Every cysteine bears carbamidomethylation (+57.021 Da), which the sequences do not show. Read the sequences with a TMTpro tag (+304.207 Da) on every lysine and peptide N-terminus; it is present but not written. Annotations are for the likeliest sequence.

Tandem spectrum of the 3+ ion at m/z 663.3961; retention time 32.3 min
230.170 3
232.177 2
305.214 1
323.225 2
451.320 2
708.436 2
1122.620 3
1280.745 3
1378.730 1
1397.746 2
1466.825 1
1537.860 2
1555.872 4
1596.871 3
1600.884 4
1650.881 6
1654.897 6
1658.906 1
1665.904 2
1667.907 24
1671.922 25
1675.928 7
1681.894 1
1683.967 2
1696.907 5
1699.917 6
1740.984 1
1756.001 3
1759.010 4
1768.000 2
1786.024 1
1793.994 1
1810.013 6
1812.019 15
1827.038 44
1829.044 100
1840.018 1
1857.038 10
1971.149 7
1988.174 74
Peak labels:
y1+ +K	451.320
y3+ +WA	708.436
y6+ +REE	1122.620
b5+	1280.745
b6+ +W	1466.825
b7+ +A	1537.860
p+	1988.174
whole tag	305.214
Proposed peptides:
1. KEREEWAK	90%
Modifications: only the fixed ones
Error: -0.4 ppm
Intensity explained: 23%
Precursor neutral mass: 1987.166 Da
Stretches of unproven order: K1-E2, R3-E5

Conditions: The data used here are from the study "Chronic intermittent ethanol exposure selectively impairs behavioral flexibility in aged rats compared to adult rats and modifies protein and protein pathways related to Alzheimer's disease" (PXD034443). The sample was sourced from Rattus norvegicus. Sample conditions: material: hippocampus; time: aged (70 weeks old at start); tmt mix: ethanol gavage and water gavage rats; fraction: 6. The digestion used trypsin. The instrument used was Q Exactive HF.